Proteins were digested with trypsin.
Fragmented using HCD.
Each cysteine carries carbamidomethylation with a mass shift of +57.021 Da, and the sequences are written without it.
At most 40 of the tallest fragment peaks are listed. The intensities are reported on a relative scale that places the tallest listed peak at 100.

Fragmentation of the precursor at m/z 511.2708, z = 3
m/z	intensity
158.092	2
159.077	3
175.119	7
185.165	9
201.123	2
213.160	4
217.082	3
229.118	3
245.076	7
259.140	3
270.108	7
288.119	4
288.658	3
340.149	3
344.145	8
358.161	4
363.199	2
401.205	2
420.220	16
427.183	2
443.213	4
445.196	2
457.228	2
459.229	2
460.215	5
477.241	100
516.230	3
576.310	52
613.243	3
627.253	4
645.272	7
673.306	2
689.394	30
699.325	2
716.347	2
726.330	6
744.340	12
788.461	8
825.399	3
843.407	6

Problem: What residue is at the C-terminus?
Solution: Arginine, i.e. R.

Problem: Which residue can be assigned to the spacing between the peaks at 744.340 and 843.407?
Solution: The residue matching the gap of 99.067 is valine (V), residue mass 99.068.

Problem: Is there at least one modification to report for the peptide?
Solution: Nope.

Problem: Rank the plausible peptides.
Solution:
- ASEIDEVVLVGGSTR 99%

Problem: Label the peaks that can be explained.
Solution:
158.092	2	y1-NH3
159.077	3	b2
175.119	7	y1
185.165	9	int(VL-CO)
201.123	2	int(ID-CO)
213.160	4	int(VL)
217.082	3	int(SE)
229.118	3	int(ID)
245.076	7	int(DE)
259.140	3	y2-NH3
270.108	7	b3-H2O
288.119	4	b3
288.658	3	y6^2
340.149	3	int(EID-H2O)
344.145	8	int(DEV)
358.161	4	int(EID)
363.199	2	y3
401.205	2	b4
420.220	16	y4
427.183	2	unknown
443.213	4	int(DEVV)
445.196	2	int(SEID)
457.228	2	int(IDEV)
459.229	2	y5-H2O
460.215	5	y5-NH3
477.241	100	y5
516.230	3	b5
576.310	52	y6
613.243	3	unknown
627.253	4	unknown
645.272	7	b6
673.306	2	unknown
689.394	30	y7
699.325	2	unknown
716.347	2	a7
726.330	6	b7-H2O
744.340	12	b7
788.461	8	y8
825.399	3	b8-H2O
843.407	6	b8